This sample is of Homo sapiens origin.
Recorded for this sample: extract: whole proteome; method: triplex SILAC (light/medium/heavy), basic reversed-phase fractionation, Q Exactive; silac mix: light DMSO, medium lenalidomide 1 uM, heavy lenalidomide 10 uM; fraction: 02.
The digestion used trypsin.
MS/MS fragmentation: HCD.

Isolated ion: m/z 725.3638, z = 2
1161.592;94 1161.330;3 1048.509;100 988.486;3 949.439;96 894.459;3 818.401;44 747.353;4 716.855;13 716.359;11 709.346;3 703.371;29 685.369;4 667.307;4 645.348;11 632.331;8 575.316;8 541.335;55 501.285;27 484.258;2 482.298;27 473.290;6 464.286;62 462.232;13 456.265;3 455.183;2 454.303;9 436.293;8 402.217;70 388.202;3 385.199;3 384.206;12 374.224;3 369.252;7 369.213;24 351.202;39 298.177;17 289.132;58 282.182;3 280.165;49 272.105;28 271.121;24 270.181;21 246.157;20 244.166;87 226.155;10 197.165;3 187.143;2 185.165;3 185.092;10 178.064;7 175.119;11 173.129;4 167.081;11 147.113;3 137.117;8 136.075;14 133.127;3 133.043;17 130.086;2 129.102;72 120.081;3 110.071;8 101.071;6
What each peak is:
y1 +R	175.119
y2 +A	246.157
y4 +SE	462.232
y5 +I	575.316
y6 +Q	703.371
y7 +D	818.401
y8 +M	949.439
y9 +V	1048.509
y10 +L	1161.592
y11^2+ +K	645.348
b2 +C[+57.0215]K	289.132
b3 +L	402.217
b4 +V	501.285
b5 +M	632.331
b6 +D	747.353
b8 +QI	988.486
y6-H2O	685.369
b2-H2O	271.121
b2-NH3	272.105
b3-H2O	384.206
b4-NH3	484.258
a1	133.043
a3	374.224
a4	473.290
p-H2O^2+	716.359
p-NH3^2+	716.855
immonium Q	101.071
Matches:
  C[+57.0215]KLVMDQISEAR | very high, 99%
Precursor error: +1.0 ppm
Intensity explained: 55%
Protein's organism: Homo sapiens
Observed mass: 1448.713 Da